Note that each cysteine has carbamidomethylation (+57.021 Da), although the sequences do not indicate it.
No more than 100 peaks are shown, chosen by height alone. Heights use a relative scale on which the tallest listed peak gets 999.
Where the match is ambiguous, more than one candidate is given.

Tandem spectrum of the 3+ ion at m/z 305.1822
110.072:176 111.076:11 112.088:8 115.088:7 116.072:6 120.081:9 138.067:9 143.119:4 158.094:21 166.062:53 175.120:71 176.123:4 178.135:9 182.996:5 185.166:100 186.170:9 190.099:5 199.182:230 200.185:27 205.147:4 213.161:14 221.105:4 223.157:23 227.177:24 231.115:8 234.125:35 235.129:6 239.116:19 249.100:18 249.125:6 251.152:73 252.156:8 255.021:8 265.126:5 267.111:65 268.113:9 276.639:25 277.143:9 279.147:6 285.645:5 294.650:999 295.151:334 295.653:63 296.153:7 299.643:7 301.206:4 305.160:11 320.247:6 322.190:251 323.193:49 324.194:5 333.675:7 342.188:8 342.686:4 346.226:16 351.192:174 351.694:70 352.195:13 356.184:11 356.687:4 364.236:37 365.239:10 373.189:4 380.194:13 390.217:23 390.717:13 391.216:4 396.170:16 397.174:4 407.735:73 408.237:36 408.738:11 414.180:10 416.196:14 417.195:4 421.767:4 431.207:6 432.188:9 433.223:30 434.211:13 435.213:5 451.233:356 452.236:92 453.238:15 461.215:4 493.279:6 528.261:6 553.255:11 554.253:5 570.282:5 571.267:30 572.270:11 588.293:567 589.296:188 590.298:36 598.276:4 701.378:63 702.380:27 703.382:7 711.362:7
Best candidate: VLIHEFR 99%
Modified residues: none; Molecular formula: C43H68N12O10; Matched intensity: 92%; Taxon: Homo sapiens
Interpreted peaks: 110.072 [imm H], 111.076 [imm H isotope], 112.088 [imm R-NH3], 120.081 [imm F], 158.094 [y1-NH3], 175.120 [y1], 176.123 [y1 isotope], 185.166 [a2], 186.170 [a2 isotope], 199.182 [internal-LI-CO], 200.185 [internal-LI-CO isotope], 213.161 [b2], 223.157 [internal-IH-CO], 227.177 [internal-LI], 239.116 [internal-HE-CO], 249.100 [internal-HE-H2O], 251.152 [internal-IH], 252.156 [internal-IH isotope], 267.111 [internal-HE], 268.113 [internal-HE isotope], 285.645 [y4-H2O++], 294.650 [y4++], 295.151 [y4++ isotope], 295.653 [y4++ 2nd isotope], 296.153 [y4++ 3rd isotope], 322.190 [y2], 323.193 [y2 isotope], 324.194 [y2 2nd isotope], 342.188 [y5-H2O++], 342.686 [y5-H2O++ isotope], 351.192 [y5++], 351.694 [y5++ isotope], 352.195 [y5++ 2nd isotope], 364.236 [internal-LIH], 365.239 [internal-LIH isotope], 380.194 [internal-IHE], 396.170 [internal-HEF-H2O], 397.174 [internal-HEF-H2O isotope], 407.735 [y6++], 408.237 [y6++ isotope], 408.738 [y6++ 2nd isotope], 414.180 [internal-HEF], 433.223 [y3-H2O], 451.233 [y3], 452.236 [y3 isotope], 453.238 [y3 2nd isotope], 493.279 [internal-LIHE], 570.282 [y4-H2O], 571.267 [y4-NH3], 572.270 [y4-NH3 isotope], 588.293 [y4], 589.296 [y4 isotope], 590.298 [y4 2nd isotope], 701.378 [y5], 702.380 [y5 isotope], 703.382 [y5 2nd isotope]

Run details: The specimen is from Homo sapiens. The digestion used trypsin. Fragment ions were generated by HCD.